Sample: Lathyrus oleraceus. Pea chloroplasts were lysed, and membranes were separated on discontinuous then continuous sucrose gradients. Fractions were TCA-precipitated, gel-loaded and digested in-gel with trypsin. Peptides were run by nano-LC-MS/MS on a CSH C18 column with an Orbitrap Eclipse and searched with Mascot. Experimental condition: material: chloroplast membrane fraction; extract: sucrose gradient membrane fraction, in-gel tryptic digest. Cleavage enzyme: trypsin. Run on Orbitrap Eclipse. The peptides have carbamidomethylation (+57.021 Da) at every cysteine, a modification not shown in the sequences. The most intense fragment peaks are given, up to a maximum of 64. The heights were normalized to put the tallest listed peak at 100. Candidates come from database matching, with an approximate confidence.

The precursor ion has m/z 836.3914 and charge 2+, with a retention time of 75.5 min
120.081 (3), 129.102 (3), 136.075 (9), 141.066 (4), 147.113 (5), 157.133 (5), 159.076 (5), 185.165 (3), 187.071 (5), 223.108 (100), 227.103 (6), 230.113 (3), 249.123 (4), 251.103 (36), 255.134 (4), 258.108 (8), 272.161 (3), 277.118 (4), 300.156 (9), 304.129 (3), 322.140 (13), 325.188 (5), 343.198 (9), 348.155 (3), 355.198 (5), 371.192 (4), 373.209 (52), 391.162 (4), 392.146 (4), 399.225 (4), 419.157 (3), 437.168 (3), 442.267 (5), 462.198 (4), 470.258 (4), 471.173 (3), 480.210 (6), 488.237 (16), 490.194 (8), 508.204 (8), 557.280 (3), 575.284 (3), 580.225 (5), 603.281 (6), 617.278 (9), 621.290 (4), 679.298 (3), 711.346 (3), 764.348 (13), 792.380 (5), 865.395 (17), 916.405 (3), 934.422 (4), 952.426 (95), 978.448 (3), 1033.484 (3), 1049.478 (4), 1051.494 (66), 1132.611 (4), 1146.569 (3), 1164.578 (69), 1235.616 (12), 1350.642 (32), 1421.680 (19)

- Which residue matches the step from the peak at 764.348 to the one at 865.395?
  The residue matching the gap of 101.047 is threonine (T), residue mass 101.048.

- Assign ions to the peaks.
  147.11 y1
373.21 y3
488.24 y4
617.28 y5
764.35 y6
865.40 y7
952.43 y8
1051.49 y9
1164.58 y10
1235.62 y11
1350.64 y12
1421.68 y13
711.35 y13++
251.10 b2
322.14 b3
437.17 b4
508.20 b5
621.29 b6
129.10 y1-H2O
355.20 y3-H2O
934.42 y8-H2O
1033.48 y9-H2O
1146.57 y10-H2O
304.13 b3-H2O
419.16 b4-H2O
490.19 b5-H2O
603.28 b6-H2O
223.11 a2
480.21 a5
159.08 int. AN[Deamidated]-CO
187.07 int. AN[Deamidated]
227.10 int. PE
249.12 int. TF
258.11 int. AN[Deamidated]A
277.12 int. FE
300.16 int. N[Deamidated]AL
371.19 int. AN[Deamidated]AL
392.15 int. FED
399.23 int. N[Deamidated]ALV
471.17 int. EDPE
120.08 imm. F
136.08 imm. Y

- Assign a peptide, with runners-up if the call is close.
  SYAN[Deamidated]ALVSTFEDPEK (prob. 0.99)

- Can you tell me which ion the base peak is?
  It is a2 at m/z 223.108: the first 2 residues (SY), charge 1+, minus CO.

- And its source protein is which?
  Membrane-associated protein VIPP1, chloroplastic (VIPP1, Q03943, Pisum sativum), residues 73 to 87.

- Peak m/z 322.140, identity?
  The m/z 322.140 peak is b3, meaning the first 3 residues (SYA), charge 1+.